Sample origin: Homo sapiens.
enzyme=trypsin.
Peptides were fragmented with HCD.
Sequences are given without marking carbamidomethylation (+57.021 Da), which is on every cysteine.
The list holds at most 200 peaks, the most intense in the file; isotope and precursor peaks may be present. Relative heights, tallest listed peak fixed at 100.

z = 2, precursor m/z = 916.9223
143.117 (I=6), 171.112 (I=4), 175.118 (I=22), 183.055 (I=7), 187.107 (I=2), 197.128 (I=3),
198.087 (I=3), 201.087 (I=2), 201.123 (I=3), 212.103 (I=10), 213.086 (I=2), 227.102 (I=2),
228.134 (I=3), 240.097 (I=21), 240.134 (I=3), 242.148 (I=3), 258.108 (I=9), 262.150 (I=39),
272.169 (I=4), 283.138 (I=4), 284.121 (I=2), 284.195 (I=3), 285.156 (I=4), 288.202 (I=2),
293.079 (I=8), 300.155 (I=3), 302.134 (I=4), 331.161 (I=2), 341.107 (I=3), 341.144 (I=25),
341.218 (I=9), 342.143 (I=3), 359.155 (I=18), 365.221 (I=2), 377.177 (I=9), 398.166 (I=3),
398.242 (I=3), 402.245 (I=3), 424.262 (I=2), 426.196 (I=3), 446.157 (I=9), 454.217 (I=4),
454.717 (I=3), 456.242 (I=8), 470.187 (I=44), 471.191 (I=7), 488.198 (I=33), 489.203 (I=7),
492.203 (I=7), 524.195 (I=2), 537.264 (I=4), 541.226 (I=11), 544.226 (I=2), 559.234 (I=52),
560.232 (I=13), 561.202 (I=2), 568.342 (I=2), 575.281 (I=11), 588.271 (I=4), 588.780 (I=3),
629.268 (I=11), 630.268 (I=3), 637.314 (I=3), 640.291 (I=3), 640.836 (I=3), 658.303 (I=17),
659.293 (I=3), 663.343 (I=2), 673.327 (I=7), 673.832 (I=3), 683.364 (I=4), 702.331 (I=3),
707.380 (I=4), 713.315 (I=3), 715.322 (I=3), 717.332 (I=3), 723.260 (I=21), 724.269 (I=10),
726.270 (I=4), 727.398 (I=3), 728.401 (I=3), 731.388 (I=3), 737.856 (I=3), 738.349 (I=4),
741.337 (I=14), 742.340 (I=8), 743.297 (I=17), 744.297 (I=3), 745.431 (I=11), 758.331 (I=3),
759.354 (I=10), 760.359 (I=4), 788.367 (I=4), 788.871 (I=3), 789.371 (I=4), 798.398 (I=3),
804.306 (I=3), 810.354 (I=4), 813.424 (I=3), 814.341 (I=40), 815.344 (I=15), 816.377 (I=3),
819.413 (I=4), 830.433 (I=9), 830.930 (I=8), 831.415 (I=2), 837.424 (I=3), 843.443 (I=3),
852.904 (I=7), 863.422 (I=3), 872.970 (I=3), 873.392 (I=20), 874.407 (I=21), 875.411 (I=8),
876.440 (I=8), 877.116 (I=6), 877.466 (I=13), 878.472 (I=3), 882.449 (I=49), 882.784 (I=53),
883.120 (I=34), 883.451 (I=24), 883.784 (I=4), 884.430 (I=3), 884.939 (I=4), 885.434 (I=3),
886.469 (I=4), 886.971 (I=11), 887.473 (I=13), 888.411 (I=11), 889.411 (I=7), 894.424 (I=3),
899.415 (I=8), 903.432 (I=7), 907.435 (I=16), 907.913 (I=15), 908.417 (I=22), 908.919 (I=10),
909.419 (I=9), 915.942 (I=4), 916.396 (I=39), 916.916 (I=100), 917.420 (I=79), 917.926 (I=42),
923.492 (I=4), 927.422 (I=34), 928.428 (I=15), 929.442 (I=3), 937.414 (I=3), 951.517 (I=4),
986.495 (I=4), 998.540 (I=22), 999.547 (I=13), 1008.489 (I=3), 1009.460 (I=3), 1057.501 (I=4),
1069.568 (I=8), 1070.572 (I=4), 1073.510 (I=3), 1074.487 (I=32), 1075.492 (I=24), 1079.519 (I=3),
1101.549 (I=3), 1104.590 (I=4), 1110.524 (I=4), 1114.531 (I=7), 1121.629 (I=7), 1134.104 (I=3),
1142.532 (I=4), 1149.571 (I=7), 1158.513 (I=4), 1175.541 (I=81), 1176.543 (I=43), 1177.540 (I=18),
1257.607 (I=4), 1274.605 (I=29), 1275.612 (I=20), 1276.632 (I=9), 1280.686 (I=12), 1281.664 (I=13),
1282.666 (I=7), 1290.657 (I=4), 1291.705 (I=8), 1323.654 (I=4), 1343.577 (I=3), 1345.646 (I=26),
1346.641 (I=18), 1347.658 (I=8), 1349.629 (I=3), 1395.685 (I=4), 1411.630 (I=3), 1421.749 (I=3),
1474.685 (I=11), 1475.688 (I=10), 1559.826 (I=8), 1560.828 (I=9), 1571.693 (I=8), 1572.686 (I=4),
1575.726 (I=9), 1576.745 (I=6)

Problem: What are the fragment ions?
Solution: 175.118 [y1]; 262.150 [y2]; 377.177 [y3]; 492.203 [y4]; 629.268 [y5]; 743.297 [y6]; 814.341 [y7]; 927.422 [y8]; 1074.487 [y9]; 1175.541 [y10]; 588.271 [y10^2+]; 1274.605 [y11]; 1345.646 [y12]; 673.327 [y12^2+]; 1474.685 [y13]; 1575.726 [y14]; 788.367 [y14^2+]; 258.108 [b2]; 359.155 [b3]; 488.198 [b4]; 559.234 [b5]; 658.303 [b6]; 759.354 [b7]; 1571.693 [b14]; 1158.513 [y10-17]; 240.097 [b2-18]; 341.144 [b3-18]; 470.187 [b4-18]; 541.226 [b5-18]; 640.291 [b6-18]; 741.337 [b7-18]; 888.411 [b8-18]; 1073.510 [b10-17]; 331.161 [a3]; 907.913 [precursor-18^2+]; 916.916 [precursor^2+]; 143.117 [int AV-28]; 171.112 [int AV]; 201.087 [int EA]; 201.123 [int VT]; 284.121 [int TEA-18]; 300.155 [int EAV]; 302.134 [int TEA]; 471.191 [b4-18 iso1]; 489.203 [b4 iso1]; 560.232 [b5 iso1]; 630.268 [y5 iso1]; 673.832 [y12^2+ iso1]; 742.340 [b7-18 iso1]; 744.297 [y6 iso1]; 760.359 [b7 iso1]; 788.871 [y14^2+ iso1]; 789.371 [y14^2+ iso2]; 815.344 [y7 iso1]; 889.411 [b8-18 iso1]; 908.417 [precursor-18^2+ iso1]; 908.919 [precursor-18^2+ iso2]; 909.419 [precursor-18^2+ iso3]; 917.420 [precursor^2+ iso1]; 917.926 [precursor^2+ iso2]; 928.428 [y8 iso1]; 1075.492 [y9 iso1]; 1176.543 [y10 iso1]; 1177.540 [y10 iso2]; 1275.612 [y11 iso1]; 1346.641 [y12 iso1]; 1475.688 [y13 iso1]; 1572.686 [b14 iso1]

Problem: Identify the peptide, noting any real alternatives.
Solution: [Acetyl]-SQTEAVTFLANHDDSR
Reliability: 99%

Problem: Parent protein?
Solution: Polymerase delta-interacting protein 2 (POLDIP2, Q9Y2S7), residues 150 to 165.